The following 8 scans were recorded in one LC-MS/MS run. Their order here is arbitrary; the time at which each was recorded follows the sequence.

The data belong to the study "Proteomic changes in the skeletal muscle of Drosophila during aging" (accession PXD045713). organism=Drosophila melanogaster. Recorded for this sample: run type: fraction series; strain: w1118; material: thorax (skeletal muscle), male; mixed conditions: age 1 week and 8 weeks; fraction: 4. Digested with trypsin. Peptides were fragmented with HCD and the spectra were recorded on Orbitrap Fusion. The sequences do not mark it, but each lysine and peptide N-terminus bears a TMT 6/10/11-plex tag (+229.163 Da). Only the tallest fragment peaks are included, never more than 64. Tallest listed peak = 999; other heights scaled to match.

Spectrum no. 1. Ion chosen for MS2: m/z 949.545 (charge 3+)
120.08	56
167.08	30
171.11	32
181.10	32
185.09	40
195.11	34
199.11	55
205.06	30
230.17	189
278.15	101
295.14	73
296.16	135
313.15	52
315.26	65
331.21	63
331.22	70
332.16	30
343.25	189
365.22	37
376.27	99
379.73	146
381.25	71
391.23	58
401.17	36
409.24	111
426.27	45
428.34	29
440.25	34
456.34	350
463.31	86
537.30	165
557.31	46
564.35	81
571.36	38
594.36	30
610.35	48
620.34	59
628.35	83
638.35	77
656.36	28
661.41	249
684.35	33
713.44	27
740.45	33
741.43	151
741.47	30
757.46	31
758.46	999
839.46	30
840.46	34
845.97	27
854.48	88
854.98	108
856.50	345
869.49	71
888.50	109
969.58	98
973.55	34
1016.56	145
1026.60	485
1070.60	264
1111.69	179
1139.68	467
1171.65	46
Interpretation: ILPSTDIGLPPTIQTPSQPPTSK, 0.99
Ions assigned:
758.46 → y(5)
1026.60 → b(8)
1139.68 → b(9)
456.34 → b(2)
856.50 → b(6)
1070.60 → y(8)
661.41 → y(4)
230.17 → tag ion
343.25 → b(1)
1111.69 → a(9)
537.30 → internal-PPTIQ
741.43 → y(5)-NH3
379.73 → y(5)++
296.16 → internal-PPT
409.24 → internal-LPPT
854.98 → y(14)++ iso1
278.15 → internal-PPT-H2O
376.27 → y(1)
969.58 → b(7)
854.48 → y(14)++
463.31 → y(2)
564.35 → y(3)
638.35 → internal-PPTIQT
295.14 → internal-PSQ-H2O
869.49 → y(6)-NH3
381.25 → internal-IGLP
315.26 → a(1)
331.21 → y(4)++
199.11 → internal-PT
313.15 → internal-PSQ
1171.65 → y(9)
185.09 → internal-PS
365.22 → internal-GLPP
401.17 → internal-PSTD
973.55 → y(7)
440.25 → internal-PTIQ
195.11 → internal-PP
740.45 → y(5)-H2O
181.10 → internal-PT-H2O
171.11 → internal-IG
167.08 → internal-PS-H2O
741.47 → b(5)
428.34 → a(2)
Elution time: 117.3 minutes

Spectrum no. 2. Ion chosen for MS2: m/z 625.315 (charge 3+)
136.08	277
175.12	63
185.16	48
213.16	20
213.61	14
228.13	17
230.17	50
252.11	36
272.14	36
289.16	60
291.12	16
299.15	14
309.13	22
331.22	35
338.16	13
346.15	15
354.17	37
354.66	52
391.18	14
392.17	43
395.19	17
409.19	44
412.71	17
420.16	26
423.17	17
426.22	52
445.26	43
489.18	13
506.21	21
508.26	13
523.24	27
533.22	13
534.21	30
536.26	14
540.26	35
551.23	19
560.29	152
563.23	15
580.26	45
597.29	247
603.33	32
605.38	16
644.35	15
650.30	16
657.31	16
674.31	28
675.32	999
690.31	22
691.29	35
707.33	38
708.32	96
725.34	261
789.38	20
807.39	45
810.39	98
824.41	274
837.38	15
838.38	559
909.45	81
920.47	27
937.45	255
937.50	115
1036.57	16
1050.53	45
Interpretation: TNDDYVIVQGNHNR, 0.99
Ions assigned:
675.32 → b(4)
838.38 → b(5)
136.08 → Y immonium
824.41 → y(7)
725.34 → y(6)
937.45 → b(6)
597.29 → y(5)
560.29 → b(3)
937.50 → y(8)
810.39 → a(5)
708.32 → y(6)-NH3
909.45 → a(6)
175.12 → y(1)
289.16 → y(2)
354.66 → y(6)-NH3++
426.22 → y(3)
230.17 → tag ion
185.16 → internal-VI-CO
1050.53 → b(7)
807.39 → y(7)-NH3
580.26 → y(5)-NH3
409.19 → y(3)-NH3
445.26 → b(2)
252.11 → internal-NH
272.14 → y(2)-NH3
540.26 → y(4)
331.22 → b(1)
920.47 → y(8)-NH3
523.24 → y(4)-NH3
309.13 → internal-GNH
213.16 → internal-VI
412.71 → y(7)++
228.13 → internal-VQ
423.17 → internal-GNHN
1036.57 → y(9)
657.31 → b(4)-H2O
213.61 → y(3)++
299.15 → y(5)++
Elution time: 32.6 minutes

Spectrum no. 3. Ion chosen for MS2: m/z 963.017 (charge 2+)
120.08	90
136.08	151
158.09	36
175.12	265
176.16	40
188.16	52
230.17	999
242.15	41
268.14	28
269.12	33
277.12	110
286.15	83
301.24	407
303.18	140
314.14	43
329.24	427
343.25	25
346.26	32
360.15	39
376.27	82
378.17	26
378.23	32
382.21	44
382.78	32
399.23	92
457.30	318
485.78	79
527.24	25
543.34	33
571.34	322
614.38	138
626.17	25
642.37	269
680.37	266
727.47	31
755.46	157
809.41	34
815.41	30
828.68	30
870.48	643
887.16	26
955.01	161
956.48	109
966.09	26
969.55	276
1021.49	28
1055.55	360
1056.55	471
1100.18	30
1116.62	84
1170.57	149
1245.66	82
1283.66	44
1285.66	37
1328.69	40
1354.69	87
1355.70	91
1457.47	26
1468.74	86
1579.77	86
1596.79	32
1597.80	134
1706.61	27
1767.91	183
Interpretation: VQNALDVFETYLQR, 0.99
Ions assigned:
230.17 → tag ion
870.48 → b(6)
1056.55 → y(8) iso1
329.24 → b(1)
301.24 → a(1)
1055.55 → y(8)
571.34 → b(3)
457.30 → b(2)
969.55 → b(7)
642.37 → b(4)
680.37 → y(5)
175.12 → y(1)
755.46 → b(5)
136.08 → Y immonium
1170.57 → y(9)
303.18 → y(2)
614.38 → a(4)
277.12 → internal-FE
956.48 → y(7)
399.23 → y(3)-NH3
1355.70 → y(11) iso1
120.08 → F immonium
1354.69 → y(11)
1468.74 → y(12)
1579.77 → y(13)-NH3
1116.62 → b(8)
286.15 → y(2)-NH3
1245.66 → b(9)
1283.66 → y(10)
314.14 → internal-QNA
242.15 → internal-LQ
1328.69 → b(10)-H2O
360.15 → internal-FET-H2O
158.09 → y(1)-NH3
809.41 → y(6)
543.34 → a(3)
1596.79 → y(13)
727.47 → a(5)
378.17 → internal-FET
Elution time: 134.9 minutes

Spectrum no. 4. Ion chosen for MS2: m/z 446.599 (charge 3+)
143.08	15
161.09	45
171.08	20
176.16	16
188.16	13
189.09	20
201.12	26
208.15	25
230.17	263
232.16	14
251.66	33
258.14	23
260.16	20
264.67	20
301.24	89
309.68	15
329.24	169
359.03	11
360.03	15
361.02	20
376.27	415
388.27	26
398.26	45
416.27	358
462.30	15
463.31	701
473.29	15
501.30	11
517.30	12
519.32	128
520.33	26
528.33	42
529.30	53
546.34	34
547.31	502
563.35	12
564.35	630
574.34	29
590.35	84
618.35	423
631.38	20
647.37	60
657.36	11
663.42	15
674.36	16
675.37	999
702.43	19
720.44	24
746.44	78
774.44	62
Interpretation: VSMAGVTSK, 0.99
Ions assigned:
675.37 → b(5)
463.31 → y(2)
564.35 → y(3)
547.31 → b(3)
618.35 → b(4)
376.27 → y(1)
416.27 → b(2)
230.17 → tag ion
329.24 → b(1)
519.32 → a(3)
301.24 → a(1)
590.35 → a(4)
746.44 → a(6)
774.44 → b(6)
647.37 → a(5)
529.30 → b(3)-H2O
161.09 → internal-TS-CO
398.26 → b(2)-H2O
546.34 → y(3)-H2O
201.12 → internal-VT
388.27 → a(2)
720.44 → y(5)
258.14 → internal-GVT
171.08 → internal-TS-H2O
189.09 → internal-TS
702.43 → y(5)-H2O
663.42 → y(4)
232.16 → y(2)++
657.36 → b(5)-H2O
Elution time: 49.3 minutes

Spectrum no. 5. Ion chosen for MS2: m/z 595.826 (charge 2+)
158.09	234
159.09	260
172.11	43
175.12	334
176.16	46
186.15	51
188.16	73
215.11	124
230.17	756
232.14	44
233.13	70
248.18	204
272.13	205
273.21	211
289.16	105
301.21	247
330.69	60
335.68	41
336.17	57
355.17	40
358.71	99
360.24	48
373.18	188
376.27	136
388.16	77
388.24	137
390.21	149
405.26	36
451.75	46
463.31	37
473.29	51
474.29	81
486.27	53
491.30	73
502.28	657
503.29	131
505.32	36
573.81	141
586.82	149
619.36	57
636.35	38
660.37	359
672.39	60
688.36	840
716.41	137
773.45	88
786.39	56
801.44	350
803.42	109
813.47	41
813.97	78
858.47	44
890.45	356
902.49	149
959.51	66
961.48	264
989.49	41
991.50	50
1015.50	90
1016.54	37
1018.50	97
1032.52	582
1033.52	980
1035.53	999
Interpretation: ASNWLTGGR, 0.99
Ions assigned:
688.36 → b(4)
230.17 → tag ion
502.28 → b(3)
660.37 → a(4)
890.45 → y(8)
801.44 → b(5)
175.12 → y(1)
159.09 → W immonium
301.21 → b(1)
158.09 → y(1)-NH3
273.21 → a(1)
272.13 → y(3)-NH3
373.18 → y(4)-NH3
586.82 → precursor-H2O++
902.49 → b(6)
390.21 → y(4)
388.24 → b(2)
503.29 → y(5)
215.11 → y(2)-NH3
803.42 → y(7)
289.16 → y(3)
773.45 → a(5)
474.29 → a(3)
388.16 → internal-SNW
959.51 → b(7)
786.39 → y(7)-NH3
486.27 → y(5)-NH3
360.24 → a(2)
232.14 → y(2)
1016.54 → b(8)
Elution time: 48.1 minutes

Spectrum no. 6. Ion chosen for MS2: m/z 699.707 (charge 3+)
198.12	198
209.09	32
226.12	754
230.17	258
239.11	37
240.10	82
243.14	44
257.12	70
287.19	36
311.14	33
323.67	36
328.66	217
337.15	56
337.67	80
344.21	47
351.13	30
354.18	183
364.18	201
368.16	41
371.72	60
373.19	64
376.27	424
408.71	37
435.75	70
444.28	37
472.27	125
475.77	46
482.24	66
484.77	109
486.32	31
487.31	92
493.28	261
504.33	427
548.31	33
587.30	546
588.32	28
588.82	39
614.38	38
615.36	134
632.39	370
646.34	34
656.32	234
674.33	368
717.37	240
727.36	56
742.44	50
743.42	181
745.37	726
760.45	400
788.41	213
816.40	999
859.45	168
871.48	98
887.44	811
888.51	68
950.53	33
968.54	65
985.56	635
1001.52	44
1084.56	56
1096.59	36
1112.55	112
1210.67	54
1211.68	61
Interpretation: GGQDSAAAPQPQQQQK, 0.99
Ions assigned:
816.40 → b(7)
887.44 → b(8)
226.12 → internal-PQ
745.37 → b(6)
985.56 → y(6)
587.30 → b(4)
504.33 → y(2)
376.27 → y(1)
760.45 → y(4)
632.39 → y(3)
674.33 → b(5)
493.28 → y(6)++
230.17 → tag ion
717.37 → a(6)
656.32 → b(5)-H2O
788.41 → a(7)
198.12 → internal-PQ-CO
354.18 → internal-QPQ
743.42 → y(4)-NH3
859.45 → a(8)
615.36 → y(3)-NH3
472.27 → b(3)
1112.55 → b(10)
484.77 → y(6)-NH3++
871.48 → y(5)-NH3
487.31 → y(2)-NH3
257.12 → internal-QQ
888.51 → y(5)
482.24 → internal-QPQQ
968.54 → y(6)-NH3
1211.68 → y(8) iso1
727.36 → b(6)-H2O
1084.56 → a(10)
1210.67 → y(8)
742.44 → y(4)-H2O
344.21 → b(2)
614.38 → y(3)-H2O
444.28 → a(3)
1096.59 → y(7)-NH3
287.19 → b(1)
646.34 → a(5)
486.32 → y(2)-H2O
Elution time: 28.3 minutes

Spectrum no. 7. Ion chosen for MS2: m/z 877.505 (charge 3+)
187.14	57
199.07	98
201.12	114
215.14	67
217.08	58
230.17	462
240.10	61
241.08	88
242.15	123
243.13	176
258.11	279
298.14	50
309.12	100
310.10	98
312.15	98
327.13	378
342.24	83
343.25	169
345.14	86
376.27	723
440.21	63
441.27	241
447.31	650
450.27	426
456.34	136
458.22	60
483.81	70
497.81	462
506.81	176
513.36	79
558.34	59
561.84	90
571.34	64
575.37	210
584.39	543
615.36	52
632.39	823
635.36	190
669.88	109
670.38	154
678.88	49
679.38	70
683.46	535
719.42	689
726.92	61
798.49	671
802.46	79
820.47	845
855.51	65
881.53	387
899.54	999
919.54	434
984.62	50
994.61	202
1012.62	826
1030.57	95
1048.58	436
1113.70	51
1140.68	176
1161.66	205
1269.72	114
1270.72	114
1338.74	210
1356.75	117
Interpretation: ILGAVDTLQESLIEVTSGQAK, 0.99
Ions assigned:
899.54 → b(7)
820.47 → y(6)
1012.62 → b(8)
632.39 → y(4)
376.27 → y(1)
719.42 → y(5)
798.49 → b(6)
447.31 → y(2)
584.39 → b(4)
683.46 → b(5)
230.17 → tag ion
1048.58 → y(8)
919.54 → y(7)
881.53 → b(7)-H2O
327.13 → internal-QES-H2O
258.11 → internal-QE
1338.74 → b(11)-H2O
575.37 → y(3)
1161.66 → y(9)
994.61 → b(8)-H2O
243.13 → internal-IE
1140.68 → b(9)
343.25 → b(1)
456.34 → b(2)
242.15 → internal-LQ
1356.75 → b(11)
1270.72 → b(10) iso1
201.12 → internal-SL
1269.72 → b(10)
199.07 → internal-DT-H2O
1030.57 → y(8)-H2O
345.14 → internal-QES
802.46 → y(6)-H2O
513.36 → b(3)
215.14 → internal-TL
240.10 → internal-QE-H2O
458.22 → internal-DTLQ
558.34 → y(3)-NH3
217.08 → internal-DT
187.14 → internal-TL-CO
615.36 → y(4)-NH3
984.62 → a(8)
Elution time: 143.1 minutes

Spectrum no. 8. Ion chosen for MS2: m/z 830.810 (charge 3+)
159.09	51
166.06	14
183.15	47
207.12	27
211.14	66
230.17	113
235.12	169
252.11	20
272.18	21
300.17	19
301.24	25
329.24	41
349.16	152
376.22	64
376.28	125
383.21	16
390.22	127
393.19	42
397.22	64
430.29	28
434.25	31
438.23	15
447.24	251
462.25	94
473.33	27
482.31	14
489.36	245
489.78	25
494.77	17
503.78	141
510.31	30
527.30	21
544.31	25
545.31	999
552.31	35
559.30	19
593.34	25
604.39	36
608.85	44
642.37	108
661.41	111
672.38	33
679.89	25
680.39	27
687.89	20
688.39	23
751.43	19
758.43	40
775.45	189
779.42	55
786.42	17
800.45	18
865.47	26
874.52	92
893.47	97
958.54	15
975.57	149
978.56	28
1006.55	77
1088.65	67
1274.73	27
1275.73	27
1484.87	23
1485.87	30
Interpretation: VTDPHNLPLWLTVNGDLK, 0.99
Ions assigned:
545.31 → b(3)
447.24 → b(6)++
489.36 → y(2)
775.45 → y(5)
235.12 → internal-PH
349.16 → internal-PHN
975.57 → y(7)
503.78 → b(7)++
390.22 → b(5)++
376.28 → y(1)
230.17 → tag ion
661.41 → y(4)
642.37 → b(4)
893.47 → b(6)
462.25 → internal-PHNL
874.52 → y(6)
1006.55 → b(7)
1088.65 → y(8)
211.14 → internal-LP
397.22 → internal-PLW
779.42 → b(5)
159.09 → W immonium
183.15 → internal-LP-CO
608.85 → b(9)++
329.24 → b(1)
758.43 → b(11)++
604.39 → y(3)
552.31 → b(8)++
672.38 → internal-PHNLPL
510.31 → internal-LPLW
1485.87 → y(11) iso1
430.29 → b(2)
978.56 → a(7)
1275.73 → y(9) iso1
207.12 → internal-PH-CO
1274.73 → y(9)
865.47 → a(6)
301.24 → a(1)
1484.87 → y(11)
272.18 → internal-LW-CO
527.30 → b(3)-H2O
252.11 → internal-HN
751.43 → a(5)
300.17 → internal-LW
559.30 → internal-PHNLP
494.77 → b(7)-H2O++
438.23 → b(6)-H2O++
958.54 → y(7)-NH3
Elution time: 120.1 minutes